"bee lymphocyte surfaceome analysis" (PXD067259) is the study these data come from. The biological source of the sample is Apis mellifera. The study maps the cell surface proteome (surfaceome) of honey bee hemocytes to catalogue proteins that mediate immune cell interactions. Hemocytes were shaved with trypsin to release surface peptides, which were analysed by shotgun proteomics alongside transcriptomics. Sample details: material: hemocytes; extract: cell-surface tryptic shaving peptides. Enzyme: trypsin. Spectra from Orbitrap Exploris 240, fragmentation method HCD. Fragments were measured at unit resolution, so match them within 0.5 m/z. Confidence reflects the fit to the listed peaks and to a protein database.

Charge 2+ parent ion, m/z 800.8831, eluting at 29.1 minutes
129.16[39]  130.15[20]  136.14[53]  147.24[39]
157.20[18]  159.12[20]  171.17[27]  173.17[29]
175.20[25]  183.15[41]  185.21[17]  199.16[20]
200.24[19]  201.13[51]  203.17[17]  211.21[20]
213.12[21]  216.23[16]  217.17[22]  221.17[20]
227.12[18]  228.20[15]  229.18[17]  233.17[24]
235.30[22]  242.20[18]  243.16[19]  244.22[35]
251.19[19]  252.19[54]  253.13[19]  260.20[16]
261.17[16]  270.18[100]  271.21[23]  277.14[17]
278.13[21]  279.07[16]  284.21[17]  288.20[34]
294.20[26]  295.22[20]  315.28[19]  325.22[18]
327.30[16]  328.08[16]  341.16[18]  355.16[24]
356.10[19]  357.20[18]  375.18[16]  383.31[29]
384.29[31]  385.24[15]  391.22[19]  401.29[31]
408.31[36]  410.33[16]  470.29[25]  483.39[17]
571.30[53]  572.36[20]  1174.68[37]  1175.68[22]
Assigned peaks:
- y1-H2O, 129.16
- imm. Y, 136.14
- y1, 147.24
- a2, 173.17
- b2-H2O, 183.15
- b2, 201.13
- a3, 260.20
- b3-H2O, 270.18
- b3, 288.20
- y2, 294.20
- b4-H2O, 383.31
- y3-NH3, 391.22
- b4, 401.29
- y3, 408.31
- b5-H2O, 470.29
- y4, 571.30
- y4 iso1, 572.36
Candidates:
1. [Acetyl]-ASSISNTNNVYNFK 0.99
Mods: acetylation on the N-terminus
Error: -0.8 ppm
Intensity explained: 40%
Bond coverage: 7 of 13
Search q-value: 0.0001
From protein: Ras-related protein Rab-21 (409863, A0A7M7TF33)
Protein positions: 2-15
Precursor neutral mass: 1599.752 Da
Stretches of unproven order: A1-S2, S5-V10